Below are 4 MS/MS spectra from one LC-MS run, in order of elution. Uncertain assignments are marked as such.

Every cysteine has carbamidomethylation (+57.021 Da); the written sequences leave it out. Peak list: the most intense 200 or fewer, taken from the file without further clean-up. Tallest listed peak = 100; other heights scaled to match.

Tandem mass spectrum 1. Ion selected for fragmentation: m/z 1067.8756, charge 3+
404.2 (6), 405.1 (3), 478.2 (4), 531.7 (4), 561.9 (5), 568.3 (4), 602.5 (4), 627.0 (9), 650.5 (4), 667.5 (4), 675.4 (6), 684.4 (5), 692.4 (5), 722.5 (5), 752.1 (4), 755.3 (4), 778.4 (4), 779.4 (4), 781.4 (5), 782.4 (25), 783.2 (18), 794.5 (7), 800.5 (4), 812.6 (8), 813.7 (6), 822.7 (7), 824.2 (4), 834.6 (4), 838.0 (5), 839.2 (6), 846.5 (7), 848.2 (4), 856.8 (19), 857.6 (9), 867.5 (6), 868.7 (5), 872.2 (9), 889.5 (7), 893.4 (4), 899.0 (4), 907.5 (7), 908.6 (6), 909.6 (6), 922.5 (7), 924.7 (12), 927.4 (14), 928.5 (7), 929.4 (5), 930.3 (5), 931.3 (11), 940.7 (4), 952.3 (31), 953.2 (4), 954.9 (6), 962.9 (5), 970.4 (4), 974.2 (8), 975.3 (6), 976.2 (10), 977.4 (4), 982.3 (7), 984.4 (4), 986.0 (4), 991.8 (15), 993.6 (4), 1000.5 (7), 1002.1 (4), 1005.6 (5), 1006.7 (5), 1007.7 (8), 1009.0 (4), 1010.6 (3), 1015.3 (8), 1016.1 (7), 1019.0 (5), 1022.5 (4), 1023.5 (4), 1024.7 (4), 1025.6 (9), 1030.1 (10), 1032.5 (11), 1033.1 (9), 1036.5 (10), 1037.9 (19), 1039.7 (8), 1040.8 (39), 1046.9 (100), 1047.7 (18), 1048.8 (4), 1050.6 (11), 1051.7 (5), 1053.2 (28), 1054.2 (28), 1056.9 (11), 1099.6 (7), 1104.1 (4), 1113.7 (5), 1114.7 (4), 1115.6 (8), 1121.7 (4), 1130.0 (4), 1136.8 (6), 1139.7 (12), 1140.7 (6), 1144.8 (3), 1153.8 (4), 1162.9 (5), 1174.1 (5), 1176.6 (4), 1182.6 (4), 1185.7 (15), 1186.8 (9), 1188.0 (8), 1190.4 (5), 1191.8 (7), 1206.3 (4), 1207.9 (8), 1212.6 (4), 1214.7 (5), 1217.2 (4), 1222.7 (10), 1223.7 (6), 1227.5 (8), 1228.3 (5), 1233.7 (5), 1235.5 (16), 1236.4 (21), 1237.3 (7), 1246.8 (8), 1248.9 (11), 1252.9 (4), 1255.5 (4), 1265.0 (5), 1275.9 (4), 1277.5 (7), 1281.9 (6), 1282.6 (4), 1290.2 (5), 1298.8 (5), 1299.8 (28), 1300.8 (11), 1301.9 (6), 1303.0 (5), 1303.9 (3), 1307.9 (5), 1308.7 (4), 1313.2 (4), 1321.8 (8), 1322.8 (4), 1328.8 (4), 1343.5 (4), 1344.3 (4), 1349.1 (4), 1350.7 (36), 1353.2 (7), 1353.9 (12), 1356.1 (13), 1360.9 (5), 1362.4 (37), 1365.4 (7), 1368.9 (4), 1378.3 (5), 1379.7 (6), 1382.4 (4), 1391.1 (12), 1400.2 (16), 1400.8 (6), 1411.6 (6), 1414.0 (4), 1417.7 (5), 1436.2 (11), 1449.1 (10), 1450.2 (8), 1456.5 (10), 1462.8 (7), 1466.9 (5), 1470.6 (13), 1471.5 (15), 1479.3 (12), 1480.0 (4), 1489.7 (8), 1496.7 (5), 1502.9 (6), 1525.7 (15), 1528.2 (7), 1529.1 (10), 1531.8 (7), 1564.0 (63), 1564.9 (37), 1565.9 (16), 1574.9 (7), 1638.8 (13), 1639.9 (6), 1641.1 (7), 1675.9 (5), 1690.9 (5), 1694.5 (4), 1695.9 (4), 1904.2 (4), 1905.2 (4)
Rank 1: no reliable match
Observed mass: 3200.605 Da

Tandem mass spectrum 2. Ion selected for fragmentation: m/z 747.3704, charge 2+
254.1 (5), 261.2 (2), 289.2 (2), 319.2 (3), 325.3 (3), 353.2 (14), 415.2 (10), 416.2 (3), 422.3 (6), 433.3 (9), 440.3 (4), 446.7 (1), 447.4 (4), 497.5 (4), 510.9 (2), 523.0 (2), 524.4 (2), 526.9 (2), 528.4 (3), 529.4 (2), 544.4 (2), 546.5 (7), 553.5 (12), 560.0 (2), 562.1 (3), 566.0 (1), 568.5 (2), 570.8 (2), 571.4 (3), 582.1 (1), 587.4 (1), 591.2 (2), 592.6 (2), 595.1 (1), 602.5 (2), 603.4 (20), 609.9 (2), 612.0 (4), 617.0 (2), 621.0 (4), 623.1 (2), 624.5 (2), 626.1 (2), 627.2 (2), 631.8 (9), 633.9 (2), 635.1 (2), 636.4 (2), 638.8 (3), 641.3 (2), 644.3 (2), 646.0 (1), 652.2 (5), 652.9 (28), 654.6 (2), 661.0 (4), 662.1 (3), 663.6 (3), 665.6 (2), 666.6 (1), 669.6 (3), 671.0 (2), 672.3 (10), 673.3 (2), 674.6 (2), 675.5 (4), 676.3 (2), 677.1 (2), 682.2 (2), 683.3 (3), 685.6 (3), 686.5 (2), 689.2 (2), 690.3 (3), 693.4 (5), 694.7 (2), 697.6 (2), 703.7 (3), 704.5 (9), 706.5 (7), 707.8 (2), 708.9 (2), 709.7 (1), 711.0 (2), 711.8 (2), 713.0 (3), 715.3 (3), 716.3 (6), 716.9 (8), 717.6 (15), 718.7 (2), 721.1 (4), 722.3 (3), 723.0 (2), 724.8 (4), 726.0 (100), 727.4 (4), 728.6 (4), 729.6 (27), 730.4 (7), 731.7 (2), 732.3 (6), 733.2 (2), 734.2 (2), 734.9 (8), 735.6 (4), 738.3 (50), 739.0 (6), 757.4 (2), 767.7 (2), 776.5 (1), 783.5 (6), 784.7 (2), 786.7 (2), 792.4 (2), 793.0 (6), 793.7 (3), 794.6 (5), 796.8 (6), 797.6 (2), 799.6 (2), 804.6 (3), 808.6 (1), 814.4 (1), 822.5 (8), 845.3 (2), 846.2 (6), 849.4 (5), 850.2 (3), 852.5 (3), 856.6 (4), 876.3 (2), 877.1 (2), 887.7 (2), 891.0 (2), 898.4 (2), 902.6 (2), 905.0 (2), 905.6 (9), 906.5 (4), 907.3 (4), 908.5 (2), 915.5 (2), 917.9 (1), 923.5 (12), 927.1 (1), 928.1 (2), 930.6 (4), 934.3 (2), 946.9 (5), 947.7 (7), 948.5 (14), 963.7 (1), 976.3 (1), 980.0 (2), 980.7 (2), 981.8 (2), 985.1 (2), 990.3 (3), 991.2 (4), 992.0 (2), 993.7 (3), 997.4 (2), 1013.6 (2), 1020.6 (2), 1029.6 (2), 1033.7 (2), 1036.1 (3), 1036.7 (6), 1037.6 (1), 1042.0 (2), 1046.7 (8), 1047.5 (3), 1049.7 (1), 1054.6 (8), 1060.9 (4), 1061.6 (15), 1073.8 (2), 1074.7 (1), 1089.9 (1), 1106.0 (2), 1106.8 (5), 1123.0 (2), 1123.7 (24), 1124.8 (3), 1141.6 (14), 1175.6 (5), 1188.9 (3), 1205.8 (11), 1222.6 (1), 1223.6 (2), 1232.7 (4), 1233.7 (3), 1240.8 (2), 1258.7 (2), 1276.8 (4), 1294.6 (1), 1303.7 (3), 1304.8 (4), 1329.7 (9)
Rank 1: [Carbamyl]-PLVSMTEM[Oxidation]LNTAK
Confidence: strong, 90%
Modifications: carbamylation on the N-terminus and oxidation on M8
Theoretical neutral mass: 1492.7266 Da
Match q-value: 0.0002
Observed mass: 1492.726 Da
Assigned peaks:
y4+ 433.3
y5+ 546.5
y6+ 693.4
y7+ 822.5
y8+ 923.5
y9+ 1054.6
y10+ 1141.6
y11+ 1240.8
b3+ 353.2
b4+ 440.3
b5+ 571.4
b6+ 672.3
b8+ 948.5
b9+ 1061.6
b10+ 1175.6
y4-H2O+ 415.2
y6-H2O+ 675.5
b4-H2O+ 422.3
b7-H2O+ 783.5
b12-H2O+ 1329.7
a3+ 325.3
parent-H2O++ 738.3
b6+ iso1 673.3

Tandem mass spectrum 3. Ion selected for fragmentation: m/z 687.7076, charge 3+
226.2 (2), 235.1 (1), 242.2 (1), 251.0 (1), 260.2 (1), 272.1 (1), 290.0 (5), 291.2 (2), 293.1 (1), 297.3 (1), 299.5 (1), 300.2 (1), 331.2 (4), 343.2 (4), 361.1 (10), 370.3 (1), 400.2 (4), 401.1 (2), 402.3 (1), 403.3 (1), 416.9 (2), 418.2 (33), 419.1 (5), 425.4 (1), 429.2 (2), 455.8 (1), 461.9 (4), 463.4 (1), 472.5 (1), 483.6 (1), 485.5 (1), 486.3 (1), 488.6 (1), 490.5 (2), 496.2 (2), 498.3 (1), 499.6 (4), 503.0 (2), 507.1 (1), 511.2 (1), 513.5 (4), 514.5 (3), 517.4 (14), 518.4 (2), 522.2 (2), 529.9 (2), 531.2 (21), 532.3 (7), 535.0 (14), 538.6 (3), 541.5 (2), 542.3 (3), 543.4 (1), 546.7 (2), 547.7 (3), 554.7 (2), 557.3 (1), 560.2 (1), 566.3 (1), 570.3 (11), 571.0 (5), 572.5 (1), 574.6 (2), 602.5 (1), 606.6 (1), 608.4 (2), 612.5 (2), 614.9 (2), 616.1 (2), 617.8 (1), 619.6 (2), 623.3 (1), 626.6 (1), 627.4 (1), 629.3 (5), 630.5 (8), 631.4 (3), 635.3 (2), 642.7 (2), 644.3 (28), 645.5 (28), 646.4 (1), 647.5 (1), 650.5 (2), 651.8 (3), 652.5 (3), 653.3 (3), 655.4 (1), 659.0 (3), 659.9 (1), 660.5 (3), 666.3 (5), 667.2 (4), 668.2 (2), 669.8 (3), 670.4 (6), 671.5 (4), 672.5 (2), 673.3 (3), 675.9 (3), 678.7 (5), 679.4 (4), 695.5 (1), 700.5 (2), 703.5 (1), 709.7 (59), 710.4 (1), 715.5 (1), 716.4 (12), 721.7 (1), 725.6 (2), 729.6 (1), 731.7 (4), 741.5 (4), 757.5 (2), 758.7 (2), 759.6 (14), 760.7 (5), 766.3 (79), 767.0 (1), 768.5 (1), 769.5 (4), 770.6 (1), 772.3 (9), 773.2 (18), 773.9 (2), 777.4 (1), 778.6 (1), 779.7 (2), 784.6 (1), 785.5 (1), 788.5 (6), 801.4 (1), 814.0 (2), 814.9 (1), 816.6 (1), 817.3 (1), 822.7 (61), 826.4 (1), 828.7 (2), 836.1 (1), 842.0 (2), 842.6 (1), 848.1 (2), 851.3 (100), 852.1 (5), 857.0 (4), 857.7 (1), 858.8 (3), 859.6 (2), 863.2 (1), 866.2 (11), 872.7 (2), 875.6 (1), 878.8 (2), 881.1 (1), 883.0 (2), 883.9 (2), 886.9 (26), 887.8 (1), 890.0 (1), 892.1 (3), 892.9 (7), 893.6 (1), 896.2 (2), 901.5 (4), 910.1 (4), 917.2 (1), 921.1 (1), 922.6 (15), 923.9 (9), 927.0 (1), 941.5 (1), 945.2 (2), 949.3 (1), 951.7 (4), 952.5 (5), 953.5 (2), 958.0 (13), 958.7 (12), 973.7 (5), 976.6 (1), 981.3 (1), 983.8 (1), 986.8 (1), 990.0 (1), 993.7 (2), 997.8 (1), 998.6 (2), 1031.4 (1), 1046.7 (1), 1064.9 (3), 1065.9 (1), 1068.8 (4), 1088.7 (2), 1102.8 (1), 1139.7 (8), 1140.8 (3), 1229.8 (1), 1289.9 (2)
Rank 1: [Carbamyl]-DMAGLLKPQAAYELVSALK
Confidence: moderate, 80%
Observed mass: 2060.101 Da
Assigned peaks:
y3+ 331.2
y5+ 517.4
y6+ 630.5
y7+ 759.6
y8+ 922.6
y13++ 709.7
y14++ 766.3
y16++ 851.3
y17++ 886.9
b2+ 290.0
b3+ 361.1
b5+ 531.2
b6+ 644.3
b7+ 772.3
b10++ 535.0
b11+ 1139.7
b11++ 570.3
b13++ 716.4
b14++ 773.2
b16++ 866.2
b18++ 958.0
y6-H2O+ 612.5
y7-H2O+ 741.5
b3-H2O+ 343.2
b4+ or y4+ 418.2
y15++ or b15++ 822.7
y5+ iso1 518.4
b5+ iso1 532.3
y6+ iso1 631.4
y7+ iso1 760.7
b11+ iso1 1140.8

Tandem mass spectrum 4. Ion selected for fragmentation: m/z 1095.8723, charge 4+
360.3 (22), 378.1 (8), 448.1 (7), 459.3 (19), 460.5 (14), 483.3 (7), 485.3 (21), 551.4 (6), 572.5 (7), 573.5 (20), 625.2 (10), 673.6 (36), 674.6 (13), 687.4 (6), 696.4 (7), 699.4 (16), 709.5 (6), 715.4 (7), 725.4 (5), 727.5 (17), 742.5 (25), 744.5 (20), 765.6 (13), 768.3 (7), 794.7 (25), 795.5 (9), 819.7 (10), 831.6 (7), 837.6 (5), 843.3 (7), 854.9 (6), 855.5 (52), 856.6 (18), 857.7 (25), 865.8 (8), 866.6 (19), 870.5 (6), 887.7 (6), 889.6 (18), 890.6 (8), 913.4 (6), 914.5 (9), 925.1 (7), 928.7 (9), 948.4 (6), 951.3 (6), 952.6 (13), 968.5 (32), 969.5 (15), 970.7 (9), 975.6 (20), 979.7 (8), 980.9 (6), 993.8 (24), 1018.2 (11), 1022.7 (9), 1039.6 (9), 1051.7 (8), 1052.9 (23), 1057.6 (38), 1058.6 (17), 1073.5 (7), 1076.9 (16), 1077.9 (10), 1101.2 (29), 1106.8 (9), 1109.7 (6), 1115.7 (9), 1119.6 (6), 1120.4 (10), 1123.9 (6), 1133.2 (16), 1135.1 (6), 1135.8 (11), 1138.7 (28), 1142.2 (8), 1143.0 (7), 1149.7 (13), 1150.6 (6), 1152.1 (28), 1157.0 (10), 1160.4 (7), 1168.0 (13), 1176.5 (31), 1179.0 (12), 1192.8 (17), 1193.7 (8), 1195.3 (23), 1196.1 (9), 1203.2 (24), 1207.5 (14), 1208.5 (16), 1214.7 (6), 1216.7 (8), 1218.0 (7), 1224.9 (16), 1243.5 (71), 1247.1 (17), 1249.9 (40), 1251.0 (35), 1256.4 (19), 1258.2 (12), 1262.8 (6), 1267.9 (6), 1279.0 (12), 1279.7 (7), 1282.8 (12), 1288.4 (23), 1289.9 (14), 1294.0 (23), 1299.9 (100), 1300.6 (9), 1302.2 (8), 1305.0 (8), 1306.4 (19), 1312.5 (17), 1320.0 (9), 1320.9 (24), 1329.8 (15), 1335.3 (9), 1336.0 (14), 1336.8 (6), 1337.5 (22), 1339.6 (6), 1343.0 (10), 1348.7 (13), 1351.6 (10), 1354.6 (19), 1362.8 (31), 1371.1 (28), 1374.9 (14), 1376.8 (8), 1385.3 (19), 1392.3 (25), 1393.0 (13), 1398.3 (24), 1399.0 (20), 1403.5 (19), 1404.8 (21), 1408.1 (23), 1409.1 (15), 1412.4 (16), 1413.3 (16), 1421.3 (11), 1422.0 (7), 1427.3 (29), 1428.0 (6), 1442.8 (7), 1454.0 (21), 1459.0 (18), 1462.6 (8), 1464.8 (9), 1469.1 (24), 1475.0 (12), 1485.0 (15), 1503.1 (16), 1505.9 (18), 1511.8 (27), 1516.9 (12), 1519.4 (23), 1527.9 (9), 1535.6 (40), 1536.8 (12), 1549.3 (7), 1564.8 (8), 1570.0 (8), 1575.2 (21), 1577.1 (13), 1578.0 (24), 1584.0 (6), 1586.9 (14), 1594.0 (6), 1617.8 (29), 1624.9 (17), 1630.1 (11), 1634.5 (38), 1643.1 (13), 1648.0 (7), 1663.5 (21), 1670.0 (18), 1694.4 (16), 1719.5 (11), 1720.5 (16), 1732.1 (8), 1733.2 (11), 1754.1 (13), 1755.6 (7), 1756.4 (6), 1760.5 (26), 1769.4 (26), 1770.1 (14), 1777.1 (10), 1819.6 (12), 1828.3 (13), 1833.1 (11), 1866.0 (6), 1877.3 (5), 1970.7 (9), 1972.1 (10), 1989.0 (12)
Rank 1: [Carbamyl]-ITNIQEILPVLEQVVQQGKPLLLIAEDVEGEALATLVVNK
Confidence: strong, 85%
Modifications: carbamylation on the N-terminus
Theoretical neutral mass: 4379.4567 Da
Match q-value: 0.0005
Observed mass: 4379.460 Da
Assigned peaks:
y3+ 360.3
y4+ 459.3
y5+ 572.5
y6+ 673.6
y7+ 744.5
y8+ 857.7
y9+ 928.7
y10+ 1057.6
y12+ 1243.5
y13+ 1343.0
y15+ 1586.9
y36+++ 1299.9
b4+ 485.3
b6+ 742.5
b7+ 855.5
b8+ 968.5
b15+ 1733.2
b21++ 1192.8
b26++ 1462.6
b6-NH3+ 725.4
b7-H2O+ 837.6
b13-H2O+ 1516.9
y6+ iso1 674.6
b7+ iso1 856.6
b8+ iso1 969.5
y10+ iso1 1058.6

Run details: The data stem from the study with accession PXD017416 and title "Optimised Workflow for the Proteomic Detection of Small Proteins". The biological source of the sample is Bacillus subtilis subsp. subtilis str. 168. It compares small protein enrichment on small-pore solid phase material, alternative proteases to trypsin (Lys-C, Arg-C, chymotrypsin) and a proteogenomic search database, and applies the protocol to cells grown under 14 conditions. Experimental condition: strain: 168 trp+; material: cells; extract: Lys-C digest; method: LTQ Orbitrap Elite, CID. The digesting enzyme was trypsin. Which fragmentation method? CID. Low-resolution MS/MS; allow 0.5 m/z on fragment masses.